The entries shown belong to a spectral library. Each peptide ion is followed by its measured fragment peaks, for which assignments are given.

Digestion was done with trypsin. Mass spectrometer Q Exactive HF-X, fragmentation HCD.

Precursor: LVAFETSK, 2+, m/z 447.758
101.109 (2%)(immonium K) 102.057 (26%)(immonium E) 110.073 (4%)
119.083 (3%) 120.068 (2%) 120.083 (6%)(immonium F)
129.068 (4%) 129.104 (27%)(y1-H2O) 130.052 (2%)
130.088 (12%)(y1-NH3) 136.078 (4%) 141.068 (4%)
147.115 (35%)(y1) 157.136 (2%) 159.094 (5%)
159.115 (2%) 170.062 (1%) 171.115 (2%)
173.132 (3%) 175.122 (3%) 183.115 (9%)
183.152 (2%) 185.168 (17%)(a2) 197.131 (76%)
198.130 (2%) 199.111 (1%) 201.126 (8%)
204.137 (3%) 211.111 (2%) 213.163 (7%)(b2)
214.101 (2%) 215.142 (30%) 216.137 (14%)(y2-H2O)
217.120 (1%)(y2-NH3) 225.104 (1%) 225.126 (33%)
226.123 (3%) 229.121 (7%) 233.170 (2%)
234.148 (100%)(y2) 243.137 (6%) 244.133 (2%)
245.133 (2%) 261.160 (6%) 262.090 (1%)
274.650 (2%) 279.172 (1%) 284.107 (5%)
288.175 (2%) 300.196 (2%) 301.134 (4%)
305.187 (2%) 316.170 (1%) 317.193 (3%)
324.196 (3%) 326.175 (7%) 329.223 (5%)
331.192 (1%) 333.197 (5%) 335.197 (2%)(y3)
342.208 (2%) 344.720 (2%) 347.234 (78%)
354.171 (39%) 372.182 (1%) 372.230 (4%)
375.107 (1%) 391.235 (1%) 402.219 (2%)
407.235 (6%) 411.227 (2%) 413.187 (2%)
425.246 (11%) 428.291 (1%) 429.234 (2%)
429.296 (3%) 430.213 (3%) 435.228 (3%)
453.240 (12%) 519.303 (1%) 548.292 (2%)
557.337 (25%) 563.187 (1%) 575.348 (51%)
611.317 (2%)(y5) 613.790 (1%) 632.293 (1%)
633.299 (3%) 648.324 (1%) 649.322 (2%)
661.378 (2%) 682.350 (9%)(y6) 688.433 (4%)
702.454 (1%) 709.350 (1%) 712.374 (2%)
713.380 (3%) 780.383 (2%) 781.416 (2%)(y7)
794.328 (3%)
Probability correct: 95%